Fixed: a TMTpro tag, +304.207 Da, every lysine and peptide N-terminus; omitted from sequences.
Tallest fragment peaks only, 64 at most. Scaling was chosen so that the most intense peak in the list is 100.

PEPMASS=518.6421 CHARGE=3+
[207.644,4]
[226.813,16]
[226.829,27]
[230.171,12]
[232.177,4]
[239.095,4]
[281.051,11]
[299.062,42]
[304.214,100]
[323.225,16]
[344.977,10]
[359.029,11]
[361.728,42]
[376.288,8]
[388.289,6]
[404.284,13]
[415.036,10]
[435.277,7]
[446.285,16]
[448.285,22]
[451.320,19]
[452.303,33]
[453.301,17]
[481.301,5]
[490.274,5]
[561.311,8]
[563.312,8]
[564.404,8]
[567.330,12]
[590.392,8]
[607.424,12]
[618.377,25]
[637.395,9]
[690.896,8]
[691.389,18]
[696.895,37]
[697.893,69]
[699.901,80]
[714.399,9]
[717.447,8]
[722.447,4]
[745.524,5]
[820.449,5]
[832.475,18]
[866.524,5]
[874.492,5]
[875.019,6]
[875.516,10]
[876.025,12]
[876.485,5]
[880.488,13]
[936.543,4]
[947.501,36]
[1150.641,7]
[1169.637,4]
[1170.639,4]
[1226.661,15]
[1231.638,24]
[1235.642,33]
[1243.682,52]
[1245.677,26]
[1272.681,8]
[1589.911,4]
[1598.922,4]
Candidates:
- VDVVDDKR [probable]
PTMs: only the fixed ones; Chemical formula: C55[13C]14H118N14[15N]4O21; Monoisotopic mass: 1552.9070 Da; Mass error: -1.6 ppm; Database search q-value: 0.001
Peak identities: 607.42: y2; 304.21: y2(2+); 722.45: y3; 361.73: y3(2+); 936.54: y5; 1150.64: y7; 404.28: b1; 618.38: b3; 717.45: b4; 832.48: b5; 947.50: b6; 820.45: y4-17; 376.29: a1

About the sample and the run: Enzyme: trypsin. Data acquired on Orbitrap Fusion Lumos.